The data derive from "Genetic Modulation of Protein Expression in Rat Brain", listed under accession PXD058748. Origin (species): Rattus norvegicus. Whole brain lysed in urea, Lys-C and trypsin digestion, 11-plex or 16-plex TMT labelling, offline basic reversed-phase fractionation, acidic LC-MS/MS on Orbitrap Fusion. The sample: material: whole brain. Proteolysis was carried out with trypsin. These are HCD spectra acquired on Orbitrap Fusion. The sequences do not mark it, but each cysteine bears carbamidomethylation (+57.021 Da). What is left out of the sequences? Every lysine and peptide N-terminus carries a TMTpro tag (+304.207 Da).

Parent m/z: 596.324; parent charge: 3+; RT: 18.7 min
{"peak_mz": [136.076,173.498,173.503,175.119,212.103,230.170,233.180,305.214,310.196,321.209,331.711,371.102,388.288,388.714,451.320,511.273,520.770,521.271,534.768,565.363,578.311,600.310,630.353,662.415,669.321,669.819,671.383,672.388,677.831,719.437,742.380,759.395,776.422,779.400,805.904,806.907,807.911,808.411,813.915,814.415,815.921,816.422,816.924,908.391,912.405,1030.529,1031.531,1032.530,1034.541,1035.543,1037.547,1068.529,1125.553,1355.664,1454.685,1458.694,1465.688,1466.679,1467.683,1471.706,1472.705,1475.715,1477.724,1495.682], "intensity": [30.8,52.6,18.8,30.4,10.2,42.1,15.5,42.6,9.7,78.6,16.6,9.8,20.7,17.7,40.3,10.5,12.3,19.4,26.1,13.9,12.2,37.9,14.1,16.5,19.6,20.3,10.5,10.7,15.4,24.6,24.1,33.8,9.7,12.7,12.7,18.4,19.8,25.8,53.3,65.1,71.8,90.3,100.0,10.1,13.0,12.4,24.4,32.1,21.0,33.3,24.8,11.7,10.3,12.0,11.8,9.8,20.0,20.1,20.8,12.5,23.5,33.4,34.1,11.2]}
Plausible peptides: {"GREEYEGPNK": "99%"}
Molecular formula: C65[13C]14H125N17[15N]4O25 | Calculated mass: 1785.9507 Da | Backbone bonds with an ion: 5 of 9 | Taxon: Rattus norvegicus | Measured neutral mass: 1785.950 Da | Order not shown by the fragments: G1-E4, Y5-E6
Marked peaks: [(305.214, "whole tag"), (451.320, "y1+"), (759.395, "b4-NH3+"), (136.076, "imm. Y"), (534.768, "b6++"), (719.437, "y4+"), (388.714, "b4++"), (331.711, "y3++"), (662.415, "y3+"), (630.353, "b3-NH3+"), (565.363, "y2+"), (1068.529, "b6+"), (1125.553, "b7+"), (776.422, "b4+")]